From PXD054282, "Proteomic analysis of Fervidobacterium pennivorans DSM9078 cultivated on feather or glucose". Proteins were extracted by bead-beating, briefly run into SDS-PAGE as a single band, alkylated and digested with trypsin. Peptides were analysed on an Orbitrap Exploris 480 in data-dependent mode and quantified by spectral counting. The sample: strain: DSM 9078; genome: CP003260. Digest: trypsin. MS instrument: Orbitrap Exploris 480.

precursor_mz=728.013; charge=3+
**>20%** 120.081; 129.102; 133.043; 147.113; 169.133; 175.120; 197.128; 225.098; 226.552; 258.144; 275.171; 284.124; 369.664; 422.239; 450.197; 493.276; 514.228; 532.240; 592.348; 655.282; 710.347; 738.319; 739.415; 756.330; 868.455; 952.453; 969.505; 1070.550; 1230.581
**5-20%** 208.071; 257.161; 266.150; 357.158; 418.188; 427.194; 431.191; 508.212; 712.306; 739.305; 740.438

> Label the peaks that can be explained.
- 147.11: y1
- 275.17: y2
- 422.24: y3
- 493.28: y4
- 592.35: y5
- 739.42: y6
- 868.46: y7
- 969.51: y8
- 1070.55: y9
- 1230.58: y10
- 225.10: b2
- 508.21: b5
- 655.28: b6
- 756.33: b7
- 427.19: b8++
- 952.45: b9
- 129.10: y1-H2O
- 257.16: y2-H2O
- 258.14: y2-NH3
- 738.32: b7-H2O
- 369.66: b7-H2O++
- 418.19: b8-H2O++
- 169.13: int PV-CO
- 197.13: int PV
- 284.12: int PAD
- 357.16: int PVC(cam)
- 431.19: int PADF
- 532.24: int PADFT
- 120.08: imm. F
- 133.04: imm. C(cam)

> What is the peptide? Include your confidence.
{"SHPADFTPVC(cam)TTEFVAFQK": "99%"}

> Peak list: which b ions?
b2, b5, b6, b7, b8 and b9.

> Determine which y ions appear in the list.
y1, y2, y3, y4, y5, y6, y7, y8, y9 and y10.

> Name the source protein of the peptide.
Peroxiredoxin (Ferpe_1805, H9UEB5), residues 37 to 55.